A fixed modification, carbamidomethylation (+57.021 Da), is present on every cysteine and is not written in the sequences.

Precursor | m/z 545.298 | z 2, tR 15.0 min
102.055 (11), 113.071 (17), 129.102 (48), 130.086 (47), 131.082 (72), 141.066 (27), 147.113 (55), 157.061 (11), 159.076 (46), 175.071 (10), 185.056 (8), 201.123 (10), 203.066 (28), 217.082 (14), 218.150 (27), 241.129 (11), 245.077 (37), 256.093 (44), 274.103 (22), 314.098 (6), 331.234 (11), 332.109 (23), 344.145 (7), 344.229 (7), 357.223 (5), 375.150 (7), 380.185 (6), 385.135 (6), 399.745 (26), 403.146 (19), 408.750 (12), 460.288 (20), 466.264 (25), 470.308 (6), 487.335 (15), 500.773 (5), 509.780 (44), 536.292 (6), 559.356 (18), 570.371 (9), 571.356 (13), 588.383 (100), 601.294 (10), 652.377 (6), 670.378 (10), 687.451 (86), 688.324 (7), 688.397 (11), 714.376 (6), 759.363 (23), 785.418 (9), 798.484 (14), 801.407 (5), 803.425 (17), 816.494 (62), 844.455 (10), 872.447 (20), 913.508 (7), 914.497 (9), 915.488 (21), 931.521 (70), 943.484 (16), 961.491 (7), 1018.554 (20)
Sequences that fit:
1. ASDEVTRLAK: confident
Modified residues: none
Chemical formula: C45H80N14O17
Cleavages seen: 9 of 9
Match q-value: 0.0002
Protein match: Vinculin (Vcl, Q64727)
Residues: 957-966
Taxon: Mus musculus
Residues the ladder does not order: none
Explained peaks:
102.055 11 immonium E
113.071 17 unassigned
129.102 48 y(1)-18
130.086 47 y(1)-17
131.082 72 a(2)
141.066 27 b(2)-18
147.113 55 y(1)
157.061 11 unassigned
159.076 46 b(2)
175.071 10 int(SD-28)
185.056 8 int(SD-18)
201.123 10 y(2)-17
203.066 28 int(SD)
217.082 14 int(DE-28)
218.150 27 y(2)
241.129 11 unassigned
245.077 37 int(DE)
256.093 44 b(3)-18
274.103 22 b(3)
314.098 6 int(SDE-18)
331.234 11 y(3)
332.109 23 int(SDE)
344.145 7 int(DEV)
344.229 7 y(6)^2
357.223 5 int(VTR)
375.150 7 a(4)
380.185 6 b(7)^2
385.135 6 b(4)-18
399.745 26 y(7)-18^2
403.146 19 b(4)
408.750 12 y(7)^2
460.288 20 unassigned
466.264 25 y(8)^2
470.308 6 y(4)-17
487.335 15 y(4)
500.773 5 y(9)-18^2
509.780 44 y(9)^2
536.292 6 precursor-18^2
559.356 18 unassigned
570.371 9 y(5)-18
571.356 13 y(5)-17
588.383 100 y(5)
601.294 10 unassigned
652.377 6 unassigned
670.378 10 unassigned
687.451 86 y(6)
688.324 7 unassigned
688.397 11 unassigned
714.376 6 unassigned
759.363 23 b(7)
785.418 9 unassigned
798.484 14 y(7)-18
801.407 5 unassigned
803.425 17 unassigned
816.494 62 y(7)
844.455 10 a(8)
872.447 20 b(8)
913.508 7 y(8)-18
914.497 9 y(8)-17
915.488 21 a(9)
931.521 70 y(8)
943.484 16 b(9)
961.491 7 unassigned
1018.554 20 y(9)

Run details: The sample was obtained from Mus musculus. Conditions of this sample: treatment: germ-free. The proteins had been digested by trypsin. Fragmentation method: HCD.